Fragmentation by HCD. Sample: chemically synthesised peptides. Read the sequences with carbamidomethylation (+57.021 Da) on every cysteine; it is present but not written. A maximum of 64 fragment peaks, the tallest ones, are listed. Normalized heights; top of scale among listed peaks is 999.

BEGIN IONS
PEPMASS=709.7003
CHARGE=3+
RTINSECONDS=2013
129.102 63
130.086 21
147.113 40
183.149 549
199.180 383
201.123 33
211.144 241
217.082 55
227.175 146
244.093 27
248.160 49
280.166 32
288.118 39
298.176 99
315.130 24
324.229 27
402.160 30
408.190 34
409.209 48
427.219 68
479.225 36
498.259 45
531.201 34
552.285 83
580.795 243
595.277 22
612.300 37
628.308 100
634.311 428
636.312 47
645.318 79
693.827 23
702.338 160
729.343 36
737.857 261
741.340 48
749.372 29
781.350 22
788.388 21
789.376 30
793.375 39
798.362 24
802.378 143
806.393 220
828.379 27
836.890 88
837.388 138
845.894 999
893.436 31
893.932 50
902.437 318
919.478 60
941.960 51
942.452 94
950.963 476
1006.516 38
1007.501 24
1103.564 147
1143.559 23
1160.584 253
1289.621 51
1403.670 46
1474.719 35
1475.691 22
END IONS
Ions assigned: [(147.11, "y1"), (248.16, "y2"), (408.19, "y3"), (479.23, "y4"), (749.37, "y6"), (806.39, "y7"), (919.48, "y8"), (1006.52, "y9"), (1103.56, "y10"), (552.29, "y10^2"), (1160.58, "y11"), (580.80, "y11^2"), (1289.62, "y12"), (645.32, "y12^2"), (1403.67, "y13"), (702.34, "y13^2"), (1474.72, "y14"), (737.86, "y14^2"), (802.38, "y15^2"), (845.89, "y16^2"), (902.44, "y17^2"), (950.96, "y18^2"), (634.31, "y18^3"), (1007.50, "y19^2"), (227.18, "b2"), (324.23, "b3"), (129.10, "y1-H2O"), (130.09, "y1-NH3"), (788.39, "y7-H2O"), (1143.56, "y11-NH3"), (636.31, "y12-H2O^2"), (693.83, "y13-NH3^2"), (729.34, "y14-NH3^2"), (793.38, "y15-H2O^2"), (836.89, "y16-H2O^2"), (837.39, "y16-NH3^2"), (893.44, "y17-H2O^2"), (941.96, "y18-H2O^2"), (942.45, "y18-NH3^2"), (199.18, "a2"), (183.15, "internal LP-CO"), (201.12, "internal LS"), (211.14, "internal LP"), (217.08, "internal SE"), (244.09, "internal NE"), (280.17, "internal PLS-H2O"), (288.12, "internal SEA"), (298.18, "internal PLS"), (315.13, "internal EAN"), (402.16, "internal SEAN"), (427.22, "internal PLSE"), (498.26, "internal PLSEA"), (612.30, "internal PLSEAN"), (893.93, "y17-H2O^2 13C")]
Proposed peptide: ILPLSEANEGPSLGNRACTK
Confidence in the match: 0.99
PTMs: only the fixed ones
Molecular formula: C89H151N27O31S
Theoretical neutral mass: 2126.0790 Da
Mass error: +0.0 ppm
Order taken from the database: N15-R16